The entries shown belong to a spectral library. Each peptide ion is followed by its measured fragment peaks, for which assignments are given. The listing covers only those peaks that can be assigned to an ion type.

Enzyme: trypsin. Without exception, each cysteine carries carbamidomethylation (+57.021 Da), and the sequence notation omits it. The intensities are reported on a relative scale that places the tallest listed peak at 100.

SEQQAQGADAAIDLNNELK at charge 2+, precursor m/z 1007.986
- 147.113: 30 (y1)
- 189.088: 24 (a2)
- 217.082: 64 (b2)
- 244.093: 14 (internal GAD)
- 257.124: 89 (internal AQG)
- 260.198: 25 (y2)
- 327.128: 20 (b3-H2O)
- 328.161: 20 (internal QQA)
- 345.140: 67 (b3)
- 473.196: 24 (b4)
- 503.284: 14 (y4)
- 544.233: 25 (b5)
- 617.326: 22 (y5)
- 730.413: 70 (y6)
- 845.437: 100 (y7)
- 1029.558: 55 (y9)
- 1100.590: 30 (y10)
- 1215.600: 19 (y11)
- 1343.670: 36 (y13)
- 1454.718: 16 (y14-NH3)
How sure: very high, 99%